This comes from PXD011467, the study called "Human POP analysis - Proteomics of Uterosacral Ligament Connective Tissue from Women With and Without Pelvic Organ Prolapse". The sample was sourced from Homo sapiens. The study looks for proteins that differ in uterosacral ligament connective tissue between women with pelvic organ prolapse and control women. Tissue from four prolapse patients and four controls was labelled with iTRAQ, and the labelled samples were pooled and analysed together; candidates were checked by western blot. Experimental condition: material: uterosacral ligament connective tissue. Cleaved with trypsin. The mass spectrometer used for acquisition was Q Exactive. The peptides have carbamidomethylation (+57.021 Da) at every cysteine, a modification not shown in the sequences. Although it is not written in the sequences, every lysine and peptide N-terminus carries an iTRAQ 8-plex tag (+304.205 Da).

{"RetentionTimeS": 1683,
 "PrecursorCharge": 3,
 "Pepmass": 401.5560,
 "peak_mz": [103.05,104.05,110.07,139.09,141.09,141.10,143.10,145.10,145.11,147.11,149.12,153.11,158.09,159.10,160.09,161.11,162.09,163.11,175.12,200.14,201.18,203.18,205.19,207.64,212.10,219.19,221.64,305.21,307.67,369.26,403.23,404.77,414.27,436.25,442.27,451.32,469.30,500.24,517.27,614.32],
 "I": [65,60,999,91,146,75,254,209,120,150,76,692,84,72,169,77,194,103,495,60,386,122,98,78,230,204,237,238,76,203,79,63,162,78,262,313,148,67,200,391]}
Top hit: HFPNIDR (high, 99%)
Mods: only the fixed ones; Elemental formula: C47[13C]7H83N16[15N]O14; Theoretical neutral mass: 1201.6511 Da; Share of listed intensity explained: 39%; From protein: Cytoplasmic dynein 1 heavy chain 1 (DYNC1H1, Q14204); Protein positions: 2857-2863; Species: Homo sapiens; Measured neutral mass: 1201.646 Da; Order not fixed by the main ion series: I5-D6
Marked peaks:
110.07 H immonium
158.09 y1-NH3
175.12 y1
221.64 b1²⁺
307.67 y5²⁺
403.23 y3
414.27 a1
442.27 b1
500.24 y4-NH3
517.27 y4
614.32 y5